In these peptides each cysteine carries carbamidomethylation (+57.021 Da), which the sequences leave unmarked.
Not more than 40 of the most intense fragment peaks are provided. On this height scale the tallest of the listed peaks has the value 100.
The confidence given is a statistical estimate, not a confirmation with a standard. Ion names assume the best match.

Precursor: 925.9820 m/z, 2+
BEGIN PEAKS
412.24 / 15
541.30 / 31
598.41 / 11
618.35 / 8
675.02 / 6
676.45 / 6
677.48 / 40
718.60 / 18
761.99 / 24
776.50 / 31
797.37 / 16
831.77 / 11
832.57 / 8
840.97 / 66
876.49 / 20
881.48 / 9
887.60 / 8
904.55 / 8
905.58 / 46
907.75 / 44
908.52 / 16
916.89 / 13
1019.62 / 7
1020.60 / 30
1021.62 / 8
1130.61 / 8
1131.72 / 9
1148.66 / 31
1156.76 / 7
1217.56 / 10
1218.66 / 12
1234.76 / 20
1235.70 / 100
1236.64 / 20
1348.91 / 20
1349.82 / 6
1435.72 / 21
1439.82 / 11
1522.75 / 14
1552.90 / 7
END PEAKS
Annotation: 412.24: y3 | 541.30: y4 | 598.41: b7-18 | 618.35: y10(2+) | 675.02: y11(2+) | 677.48: y5 | 718.60: y12(2+) | 761.99: y13(2+) | 776.50: y6 | 797.37: y14(2+) | 840.97: y15(2+) | 876.49: y16(2+) | 887.60: y7-18 | 905.58: y7 | 916.89: precursor-18(2+) | 1020.60: y8 | 1021.62: y8 isotope | 1130.61: y9-18 | 1131.72: y9-17 | 1148.66: y9 | 1156.76: b12-18 | 1217.56: y10-18 | 1218.66: y10-17 | 1235.70: y10 | 1236.64: y10 isotope | 1348.91: y11 | 1349.82: y11 isotope | 1435.72: y12 | 1439.82: b14 | 1522.75: y13 | 1552.90: b15
Candidates, best first:
#1 VASASSLSQDEVK(+8)ELNR(+10), secure, 99%
PTMs: a heavy SILAC label on K13 and a heavy SILAC label on R17
Formula: C63[13C]12H129N17[15N]6O30
Calculated mass: 1849.9500 Da
Mass error: -0.3 ppm
Explained intensity: 84%
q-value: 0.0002
Source protein: HTH-type transcriptional regulator MgrA (mgrA, P0C1S0)
Organism: Staphylococcus aureus
Residues the ladder does not order: N16-R17

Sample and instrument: Origin (species): Staphylococcus aureus subsp. aureus str. Newman. Sample conditions: strain: Newman; material: cells; medium: chemically defined medium without methionine; treatment: methionine addition after methionine deprivation; dose: 10 mM methionine. The proteins had been digested by trypsin. MS2 resolution: low (0.5 m/z tolerance).